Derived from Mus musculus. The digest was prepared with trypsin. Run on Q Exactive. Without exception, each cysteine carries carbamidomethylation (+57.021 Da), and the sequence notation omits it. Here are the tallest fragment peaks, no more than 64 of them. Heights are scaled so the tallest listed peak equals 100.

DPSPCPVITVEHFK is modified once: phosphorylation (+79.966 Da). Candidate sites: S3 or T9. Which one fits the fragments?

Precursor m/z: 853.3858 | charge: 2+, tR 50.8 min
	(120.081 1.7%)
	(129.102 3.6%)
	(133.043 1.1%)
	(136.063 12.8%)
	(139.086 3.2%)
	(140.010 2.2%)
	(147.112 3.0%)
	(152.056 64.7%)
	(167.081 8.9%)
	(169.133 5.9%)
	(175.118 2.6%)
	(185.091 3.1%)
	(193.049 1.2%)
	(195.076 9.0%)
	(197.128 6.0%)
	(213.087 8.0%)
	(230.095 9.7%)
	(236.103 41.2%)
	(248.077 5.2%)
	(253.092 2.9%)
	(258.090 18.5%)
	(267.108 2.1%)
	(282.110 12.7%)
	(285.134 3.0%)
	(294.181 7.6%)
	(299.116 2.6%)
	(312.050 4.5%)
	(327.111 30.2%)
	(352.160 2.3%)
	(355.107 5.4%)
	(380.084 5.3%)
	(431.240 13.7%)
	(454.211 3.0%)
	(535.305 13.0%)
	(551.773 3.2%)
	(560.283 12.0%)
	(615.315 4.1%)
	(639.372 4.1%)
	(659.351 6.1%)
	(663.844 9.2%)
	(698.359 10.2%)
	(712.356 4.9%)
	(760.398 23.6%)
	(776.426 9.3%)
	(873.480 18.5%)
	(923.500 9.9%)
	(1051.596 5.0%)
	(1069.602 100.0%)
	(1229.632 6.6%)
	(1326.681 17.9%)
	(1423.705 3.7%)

The site is S3, and the peptide is written DPS[Phospho]PCPVITVEHFK. S3 accounts for y6 at 760.398, y7 at 873.480 and y9 at 1069.602, which T9 cannot do.

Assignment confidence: 99%
Interpreted peaks: 120.081 immonium F, 129.102 y1-H2O, 133.043 immonium C(cam), 147.112 y1, 169.133 int. PV-CO, 185.091 a2, 195.076 b2-H2O, 197.128 int. PV, 213.087 b2, 230.095 int. PC-CO, 258.090 int. PC, 267.108 int. EH, 282.110 b3-H3PO4, 285.134 int. HF, 294.181 y2, 380.084 b3, 431.240 y3, 454.211 int. PCPV, 535.305 y9²⁺, 560.283 y4, 615.315 y10²⁺, 639.372 int. PVITVE, 659.351 y5, 663.844 y11²⁺, 698.359 y12-H3PO4²⁺, 760.398 y6, 873.480 y7, 1051.596 y9-H2O, 1069.602 y9, 1229.632 y10, 1326.681 y11